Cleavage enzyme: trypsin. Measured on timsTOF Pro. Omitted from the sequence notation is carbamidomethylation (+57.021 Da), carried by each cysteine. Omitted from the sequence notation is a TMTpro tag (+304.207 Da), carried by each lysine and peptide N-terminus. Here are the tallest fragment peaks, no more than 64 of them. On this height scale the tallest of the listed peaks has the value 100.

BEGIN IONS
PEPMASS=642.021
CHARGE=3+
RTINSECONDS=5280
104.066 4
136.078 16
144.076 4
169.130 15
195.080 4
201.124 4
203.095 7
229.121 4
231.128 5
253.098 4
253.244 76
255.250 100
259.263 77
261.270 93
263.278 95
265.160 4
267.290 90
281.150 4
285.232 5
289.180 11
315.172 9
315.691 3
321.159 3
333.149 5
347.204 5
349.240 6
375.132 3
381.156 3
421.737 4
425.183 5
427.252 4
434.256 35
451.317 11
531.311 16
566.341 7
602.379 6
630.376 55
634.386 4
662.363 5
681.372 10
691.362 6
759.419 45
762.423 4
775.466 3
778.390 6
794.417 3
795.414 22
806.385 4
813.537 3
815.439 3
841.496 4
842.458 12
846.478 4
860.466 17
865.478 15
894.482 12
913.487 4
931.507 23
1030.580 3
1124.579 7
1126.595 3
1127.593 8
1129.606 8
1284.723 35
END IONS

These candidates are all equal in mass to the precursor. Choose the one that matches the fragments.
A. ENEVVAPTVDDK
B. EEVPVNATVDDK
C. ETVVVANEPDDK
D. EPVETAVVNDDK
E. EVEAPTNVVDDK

Pick D, EPVETAVVNDDK. Per candidate, the matched b and y ions number 4 for A, 6 for B, 4 for C, 12 for D and 6 for E.

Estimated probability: 99%
Annotated peaks:
ion	m/z
b3+	630.376
b4+	759.419
b1+	434.256
b6+	931.507
y4+	795.414
b5+	860.466
b2+	531.311
b5-H2O+	842.458
y5+	894.482
y1+	451.317
y3+	681.372
y2+	566.341
a3+	602.379
y4-NH3+	778.390
b6-H2O+	913.487
b7+	1030.580